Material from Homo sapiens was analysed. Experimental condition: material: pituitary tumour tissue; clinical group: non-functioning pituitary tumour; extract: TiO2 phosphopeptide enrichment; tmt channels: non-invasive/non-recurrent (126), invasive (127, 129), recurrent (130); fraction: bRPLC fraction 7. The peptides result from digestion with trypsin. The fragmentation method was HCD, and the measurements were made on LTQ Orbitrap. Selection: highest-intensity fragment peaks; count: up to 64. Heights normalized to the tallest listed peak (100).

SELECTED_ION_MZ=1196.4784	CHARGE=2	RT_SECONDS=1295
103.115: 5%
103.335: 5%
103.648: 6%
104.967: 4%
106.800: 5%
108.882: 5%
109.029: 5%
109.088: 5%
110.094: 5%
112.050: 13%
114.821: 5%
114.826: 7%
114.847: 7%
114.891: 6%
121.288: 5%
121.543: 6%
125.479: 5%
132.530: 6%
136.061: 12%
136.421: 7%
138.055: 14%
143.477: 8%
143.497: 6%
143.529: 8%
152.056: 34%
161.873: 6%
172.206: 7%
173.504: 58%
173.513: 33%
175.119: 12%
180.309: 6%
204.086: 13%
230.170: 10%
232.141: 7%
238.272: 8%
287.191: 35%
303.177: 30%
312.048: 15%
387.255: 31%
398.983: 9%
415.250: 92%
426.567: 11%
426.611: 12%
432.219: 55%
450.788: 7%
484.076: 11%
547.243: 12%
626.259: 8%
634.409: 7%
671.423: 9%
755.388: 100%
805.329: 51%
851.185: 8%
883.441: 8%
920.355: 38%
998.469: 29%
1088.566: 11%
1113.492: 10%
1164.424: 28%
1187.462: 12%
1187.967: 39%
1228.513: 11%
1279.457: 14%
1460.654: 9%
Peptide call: [TMT6plex]-GQPQDQDDDEDDEEDEAGR
Probability: 99%
Modified residues: a TMT 6/10/11-plex tag on the N-terminus
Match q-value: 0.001
Precursor neutral mass: 2390.942 Da
Residues the ladder does not order: P3-D5, E10-D11
Annotation:
175.119	y1
232.141	y2
303.177	y3
432.219	y4
547.243	y5
805.329	y7
920.355	y8
1164.424	y10
1279.457	y11
287.191	b1
415.250	b2
755.388	b5
883.441	b6
998.469	b7
1113.492	b8
1228.513	b9
387.255	a2
1187.462	p-H2O++
1187.967	p-NH3++
230.170	intact tag